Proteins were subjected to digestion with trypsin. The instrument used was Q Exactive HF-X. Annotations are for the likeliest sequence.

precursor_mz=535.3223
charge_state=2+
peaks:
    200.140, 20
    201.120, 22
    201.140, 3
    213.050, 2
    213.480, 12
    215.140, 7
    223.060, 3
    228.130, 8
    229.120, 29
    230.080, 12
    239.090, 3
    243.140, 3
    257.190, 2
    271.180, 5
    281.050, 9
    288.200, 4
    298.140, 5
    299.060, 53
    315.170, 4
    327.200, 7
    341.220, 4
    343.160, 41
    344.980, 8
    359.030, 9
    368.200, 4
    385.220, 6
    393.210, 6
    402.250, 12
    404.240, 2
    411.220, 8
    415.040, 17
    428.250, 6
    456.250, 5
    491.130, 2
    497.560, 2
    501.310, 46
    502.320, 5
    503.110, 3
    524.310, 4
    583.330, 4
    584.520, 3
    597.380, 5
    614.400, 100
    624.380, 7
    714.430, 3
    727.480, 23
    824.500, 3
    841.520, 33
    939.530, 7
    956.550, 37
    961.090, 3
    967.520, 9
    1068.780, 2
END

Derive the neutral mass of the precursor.
Subtract 1.00728 from the m/z and multiply the result by 2: 1068.630 Da.

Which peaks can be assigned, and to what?
201.120 is a2 | 229.120 is b2 | 271.180 is y2-NH3 | 288.200 is y2 | 315.170 is a3 | 327.200 is internal LVN | 341.220 is internal NIL | 343.160 is b3 | 385.220 is y3-NH3 | 402.250 is y3 | 428.250 is a4 | 456.250 is b4 | 501.310 is y4 | 597.380 is y5-NH3 | 614.400 is y5 | 727.480 is y6 | 824.500 is y7-NH3 | 841.520 is y7 | 939.530 is y8-NH3 | 956.550 is y8

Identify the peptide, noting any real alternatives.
{"IDNILVNLR": 0.99}

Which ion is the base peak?
It is y5 at m/z 614.400: the last 5 residues (LVNLR), charge 1+.

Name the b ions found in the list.
b2, b3 and b4.